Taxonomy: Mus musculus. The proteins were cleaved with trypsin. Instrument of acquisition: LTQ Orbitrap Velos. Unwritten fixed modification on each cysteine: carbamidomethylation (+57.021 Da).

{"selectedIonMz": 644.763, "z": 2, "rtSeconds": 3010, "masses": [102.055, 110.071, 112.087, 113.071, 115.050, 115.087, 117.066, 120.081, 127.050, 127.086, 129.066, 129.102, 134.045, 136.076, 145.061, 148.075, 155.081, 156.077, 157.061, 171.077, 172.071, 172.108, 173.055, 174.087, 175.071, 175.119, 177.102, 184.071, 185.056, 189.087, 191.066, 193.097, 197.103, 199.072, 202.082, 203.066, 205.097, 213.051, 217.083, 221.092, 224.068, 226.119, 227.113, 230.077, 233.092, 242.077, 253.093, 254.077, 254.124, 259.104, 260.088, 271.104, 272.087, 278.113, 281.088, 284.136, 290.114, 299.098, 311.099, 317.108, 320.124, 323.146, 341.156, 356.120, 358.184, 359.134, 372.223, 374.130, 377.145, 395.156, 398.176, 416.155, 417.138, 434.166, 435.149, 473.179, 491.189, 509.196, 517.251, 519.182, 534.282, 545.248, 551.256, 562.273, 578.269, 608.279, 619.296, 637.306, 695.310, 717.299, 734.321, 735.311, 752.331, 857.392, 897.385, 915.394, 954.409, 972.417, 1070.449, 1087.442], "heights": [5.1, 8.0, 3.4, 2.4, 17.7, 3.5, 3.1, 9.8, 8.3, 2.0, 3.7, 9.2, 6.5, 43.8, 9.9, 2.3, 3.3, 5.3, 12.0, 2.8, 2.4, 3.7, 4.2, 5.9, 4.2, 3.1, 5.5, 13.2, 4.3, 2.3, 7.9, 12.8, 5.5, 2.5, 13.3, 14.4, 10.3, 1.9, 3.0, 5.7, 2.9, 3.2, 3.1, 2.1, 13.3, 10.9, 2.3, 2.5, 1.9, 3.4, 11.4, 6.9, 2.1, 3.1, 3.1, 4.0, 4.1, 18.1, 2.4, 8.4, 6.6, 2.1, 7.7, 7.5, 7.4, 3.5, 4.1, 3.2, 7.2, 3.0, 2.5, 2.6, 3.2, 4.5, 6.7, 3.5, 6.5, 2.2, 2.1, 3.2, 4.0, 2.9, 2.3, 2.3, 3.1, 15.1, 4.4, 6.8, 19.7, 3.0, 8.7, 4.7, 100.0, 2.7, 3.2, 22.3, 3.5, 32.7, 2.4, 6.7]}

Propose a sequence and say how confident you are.
GGSDGYGSGRGFGD
Confidence in the match: 99%

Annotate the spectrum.
R-NH3 immonium (112.087); b2 (115.050); internal GS-CO (117.066); F immonium (120.081); internal GS-H2O (127.050); y1 (134.045); Y immonium (136.076); internal GS (145.061); y2-H2O (173.055); a3 (174.087); internal SD-CO (175.071); internal GF-CO (177.102); b3-H2O (184.071); internal SD-H2O (185.056); y2 (191.066); internal GY-CO (193.097); b3 (202.082); internal SD (203.066); internal GF (205.097); internal GY (221.092); internal GSD-H2O (242.077); internal GSD (260.088); internal GYG (278.113); b4-H2O (299.098); b4 (317.108); y3-H2O (320.124); b5-H2O (356.120); internal GSGR (358.184); b5 (374.130); y4-H2O (377.145); y4 (395.156); b6-H2O (519.182); y5 (551.256); y6 (608.279); y7 (695.310); y8-H2O (734.321); y8-NH3 (735.311); y8 (752.331); y9-H2O (897.385); y9 (915.394); y10-H2O (954.409); y10 (972.417); y11 (1087.442)

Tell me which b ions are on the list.
b2, b3, b4 and b5.

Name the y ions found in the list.
y1, y2, y4, y5, y6, y7, y8, y9, y10 and y11.

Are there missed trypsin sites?
missed=1; after R10.

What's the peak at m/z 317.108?
mz=317.108; ion=b4; description=the first 4 residues (GGSD), charge 1+